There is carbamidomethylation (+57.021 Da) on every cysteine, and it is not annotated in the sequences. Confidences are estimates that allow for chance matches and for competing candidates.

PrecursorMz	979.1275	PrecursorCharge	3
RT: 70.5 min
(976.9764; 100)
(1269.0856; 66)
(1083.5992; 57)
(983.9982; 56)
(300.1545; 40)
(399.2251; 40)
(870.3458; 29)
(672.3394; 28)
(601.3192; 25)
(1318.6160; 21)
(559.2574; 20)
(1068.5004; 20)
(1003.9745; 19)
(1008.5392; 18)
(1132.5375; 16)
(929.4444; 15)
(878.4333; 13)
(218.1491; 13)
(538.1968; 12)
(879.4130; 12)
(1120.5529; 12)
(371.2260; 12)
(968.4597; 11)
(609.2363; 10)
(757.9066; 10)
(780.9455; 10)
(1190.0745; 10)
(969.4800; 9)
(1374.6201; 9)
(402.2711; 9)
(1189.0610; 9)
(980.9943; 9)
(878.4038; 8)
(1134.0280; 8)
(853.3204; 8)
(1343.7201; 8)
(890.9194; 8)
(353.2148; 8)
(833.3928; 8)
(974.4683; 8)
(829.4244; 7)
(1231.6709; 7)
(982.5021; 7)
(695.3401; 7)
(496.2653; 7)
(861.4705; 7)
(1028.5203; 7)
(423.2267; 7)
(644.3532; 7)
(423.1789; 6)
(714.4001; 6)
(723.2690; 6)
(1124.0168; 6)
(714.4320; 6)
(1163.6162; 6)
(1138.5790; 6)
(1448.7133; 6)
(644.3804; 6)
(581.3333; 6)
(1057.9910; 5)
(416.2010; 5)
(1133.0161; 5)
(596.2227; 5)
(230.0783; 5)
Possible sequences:
1) ADIVCLQEVQNDHFEEFFLPELDK (high)
Chemical formula: C132H195N31O43S | Explained intensity: 44% | Bonds covered: 12 of 23 | Protein match: Carbon catabolite repressor protein 4 homolog 1 (CCR4-1, Q8W0Z9) | Residues: 292-315 | Protein's organism: Arabidopsis thaliana | Neutral mass: 2934.361 Da
Fragment annotation: 601.3192 [y5+]; 714.4001 [y6+]; 861.4705 [y7+]; 1008.5392 [y8+]; 833.3928 [y13++]; 1003.9745 [y16++]; 1068.5004 [y17++]; 1132.5375 [y18++]; 1189.0610 [y19++]; 1269.0856 [y20++]; 1318.6160 [y21++]; 879.4130 [y21+++]; 300.1545 [b3+]; 399.2251 [b4+]; 559.2574 [b5+]; 672.3394 [b6+]; 929.4444 [b8+]; 1028.5203 [b9+]; 496.2653 [y8-NH3++]; 1120.5529 [y9-NH3+]; 1124.0168 [y18-NH3++]; 371.2260 [a4+]; 230.0783 [int(ND)]

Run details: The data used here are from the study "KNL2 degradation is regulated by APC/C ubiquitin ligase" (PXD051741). Sample organism: Arabidopsis thaliana. Conditions of this sample: extract: IgG bead affinity purification, in-gel tryptic digest. Proteolysis was carried out with trypsin. For these measurements the instrument was maXis.